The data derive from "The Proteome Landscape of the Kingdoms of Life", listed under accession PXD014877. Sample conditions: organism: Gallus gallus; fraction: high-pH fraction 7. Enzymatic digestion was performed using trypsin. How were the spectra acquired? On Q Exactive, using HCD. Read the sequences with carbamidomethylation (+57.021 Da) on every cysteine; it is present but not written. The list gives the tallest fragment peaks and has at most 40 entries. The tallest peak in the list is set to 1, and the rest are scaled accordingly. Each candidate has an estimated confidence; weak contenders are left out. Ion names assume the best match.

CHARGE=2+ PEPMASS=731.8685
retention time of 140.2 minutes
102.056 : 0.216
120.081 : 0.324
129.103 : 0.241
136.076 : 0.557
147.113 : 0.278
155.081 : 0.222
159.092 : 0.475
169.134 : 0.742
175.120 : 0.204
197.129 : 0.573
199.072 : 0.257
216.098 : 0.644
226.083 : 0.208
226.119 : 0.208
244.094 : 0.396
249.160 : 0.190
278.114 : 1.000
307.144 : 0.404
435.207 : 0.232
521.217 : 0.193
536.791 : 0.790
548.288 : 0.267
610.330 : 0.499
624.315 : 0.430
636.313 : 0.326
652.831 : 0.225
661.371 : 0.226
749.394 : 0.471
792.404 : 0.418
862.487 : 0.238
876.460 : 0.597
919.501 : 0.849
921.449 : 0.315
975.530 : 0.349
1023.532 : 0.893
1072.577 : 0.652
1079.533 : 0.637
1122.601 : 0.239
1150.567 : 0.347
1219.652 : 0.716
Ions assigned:
- imm(E), 102.06
- imm(F), 120.08
- y1-H2O+, 129.10
- y1+, 147.11
- a2+, 216.10
- b2-H2O+, 226.08
- b2+, 244.09
- y2+, 307.14
- y3+, 435.21
- y4+, 548.29
- y10++, 610.33
- y5+, 661.37
- y7+, 876.46
- y8+, 1023.53
- y9+, 1122.60
- y10+, 1219.65
Interpretation: NEPVFSQLLQCK, probability 0.99
Formula: C64H103N17O20S; Monoisotopic mass: 1461.7286 Da; Precursor error: -4.2 ppm; Bonds covered: 9 of 11; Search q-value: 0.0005; From protein: Ankyrin repeat and FYVE domain containing 1 (ANKFY1, A0A8V1AMB3); Observed mass: 1461.722 Da; Residues the ladder does not order: N1-E2, S6-Q7